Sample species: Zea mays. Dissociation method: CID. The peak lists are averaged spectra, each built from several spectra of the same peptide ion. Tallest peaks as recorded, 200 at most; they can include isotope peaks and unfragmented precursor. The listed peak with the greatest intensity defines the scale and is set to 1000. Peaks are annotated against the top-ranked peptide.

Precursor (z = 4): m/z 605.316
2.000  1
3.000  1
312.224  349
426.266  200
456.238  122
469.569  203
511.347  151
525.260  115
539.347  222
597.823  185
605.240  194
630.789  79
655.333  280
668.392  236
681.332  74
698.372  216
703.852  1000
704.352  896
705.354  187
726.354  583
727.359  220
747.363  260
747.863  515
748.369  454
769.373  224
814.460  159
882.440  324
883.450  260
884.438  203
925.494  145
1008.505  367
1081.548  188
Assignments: b3 (312.22) | b4 (426.27) | internal VNIE (456.24) | y13+++ (469.57) | a5 (511.35) | internal PDIAQ (525.26) | b5 (539.35) | y11++ (597.82) | y12++ (655.33) | b6 (668.39) | y13++ (703.85) | y13++ 13C (704.35) | y6 (726.35) | y6 13C (727.36) | y14++ (747.36) | y8 (882.44) | y8 13C (883.45) | b8 (925.49) | y10 (1081.55)
Top candidate: VLVNIEQQ(+0.98)SPDIAQGVHGHFTK (prob. 50%); or VLVNIEQ(+0.98)QSPDIAQGVHGHFTK (prob. 45%)
The site of the modification is ambiguous.